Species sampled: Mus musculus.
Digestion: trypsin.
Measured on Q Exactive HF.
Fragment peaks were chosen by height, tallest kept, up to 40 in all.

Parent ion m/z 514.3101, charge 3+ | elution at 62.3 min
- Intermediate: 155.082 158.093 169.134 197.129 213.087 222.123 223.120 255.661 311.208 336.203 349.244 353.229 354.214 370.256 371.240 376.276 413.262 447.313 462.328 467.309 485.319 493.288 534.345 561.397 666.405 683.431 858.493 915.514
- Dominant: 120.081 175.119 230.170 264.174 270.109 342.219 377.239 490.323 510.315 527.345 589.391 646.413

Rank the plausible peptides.
(+229.16)-FLVGPDGVPVRR
How sure: 99%

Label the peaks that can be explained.
Imm-F (120.081), internal GP (155.082), y1-NH3 (158.093), internal VP-CO (169.134), y1 (175.119), internal VP (197.129), internal PD (213.087), intact tag (230.170), y4-NH3 2+ (255.661), y4 2+ (264.174), internal GPD (270.109), y6 2+ (342.219), a1 (349.244), internal PVR (353.229), b1 (377.239), y3-NH3 (413.262), a2 (462.328), b2 (490.323), y4-NH3 (510.315), y4 (527.345), a3 (561.397), b3 (589.391), b4 (646.413), y6-NH3 (666.405), y6 (683.431), b6 (858.493), b7 (915.514)

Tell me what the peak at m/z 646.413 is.
At m/z 646.413 the ion is b4, which denotes the first 4 residues (FLVG), charge 1+.

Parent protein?
Glutathione peroxidase 1 (Gpx1, P11352), residues 165 to 176.

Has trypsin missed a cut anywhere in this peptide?
Yes: after R11 (1 in all).

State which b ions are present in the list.
b1, b2, b3, b4, b6 and b7.